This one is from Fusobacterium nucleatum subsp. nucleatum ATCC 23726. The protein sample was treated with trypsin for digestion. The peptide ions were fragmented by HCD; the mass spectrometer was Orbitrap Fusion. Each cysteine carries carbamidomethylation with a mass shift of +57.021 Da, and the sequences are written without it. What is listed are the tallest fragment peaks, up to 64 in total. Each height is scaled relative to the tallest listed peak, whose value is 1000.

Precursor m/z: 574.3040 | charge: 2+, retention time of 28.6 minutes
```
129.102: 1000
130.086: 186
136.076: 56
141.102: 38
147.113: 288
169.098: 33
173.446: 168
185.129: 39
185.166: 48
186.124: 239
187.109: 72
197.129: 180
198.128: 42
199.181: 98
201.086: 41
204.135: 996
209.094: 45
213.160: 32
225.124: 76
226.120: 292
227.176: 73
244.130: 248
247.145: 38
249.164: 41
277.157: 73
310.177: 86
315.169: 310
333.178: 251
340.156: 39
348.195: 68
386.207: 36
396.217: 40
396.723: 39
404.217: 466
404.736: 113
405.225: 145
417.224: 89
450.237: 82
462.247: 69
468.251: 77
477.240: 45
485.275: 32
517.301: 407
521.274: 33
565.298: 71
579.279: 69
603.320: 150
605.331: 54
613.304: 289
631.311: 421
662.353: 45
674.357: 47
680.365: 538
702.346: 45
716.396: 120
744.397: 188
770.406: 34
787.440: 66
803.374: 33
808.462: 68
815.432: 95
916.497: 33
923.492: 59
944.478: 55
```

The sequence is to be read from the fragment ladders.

Converting the precursor at m/z 574.3040 (2+) to neutral mass gives 1146.593 Da.

y ions: C-terminus first, starting mass water plus a proton (19.018):
y1 147.113: +128.095 = K
y2 204.135: +57.022 = G
y3 333.178: +129.043 = E
y4 404.217: +71.039 = A
y5 517.301: +113.084 = L/I
y6 680.365: +163.064 = Y
y7 808.462: +128.097 = K
y8 923.492: +115.030 = D
MH+ - last y ion: 224.11 = possibly H + S

Stepping through the b ions from the N-terminus, beginning from a proton (1.007):
b ion 225.124: +224.117 = a gap (residues unknown)
b ion 340.156: +115.032 = D
b ion 468.251: +128.095 = K
b ion 631.311: +163.060 = Y
b ion 744.397: +113.086 = L/I
b ion 815.432: +71.035 = A
b ion 944.478: +129.046 = E
The whole peptide (MH+ - H2O) lies 185.11 above the last b ion, matching possibly G + K

From these steps alone: [224.117 Da]DKYLAEGK. Any L could be I.

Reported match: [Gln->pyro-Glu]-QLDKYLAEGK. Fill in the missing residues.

224.117 Da is [Gln->pyro-Glu]-QL, whose residues add up to 224.116.
Whole peptide: calculated 1146.592 Da, measured 1146.593.

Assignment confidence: 99%
Peaks accounted for:
129.102: y1-18
204.135: y2
680.365: y6
404.217: y4
631.311: b5
517.301: y5
315.169: y3-18
613.304: b5-18
147.113: y1
333.178: y3
244.130: int. DK
186.124: y2-18
744.397: b6
130.086: y1-17
197.129: a2
603.320: a5
404.736: y7^2+
815.432: b7
450.237: b4-18
468.251: b4
225.124: b2
277.157: int. YL
187.109: y2-17
565.298: parent-18^2+
462.247: y8^2+
348.195: int. YLA
808.462: y7
787.440: a7
923.492: y8
136.076: Imm-Y
944.478: b8
662.353: y6-18
477.240: int. YLAE
201.086: int. AE
396.217: y7-17^2+
185.129: int. LA
340.156: b3
386.207: y4-18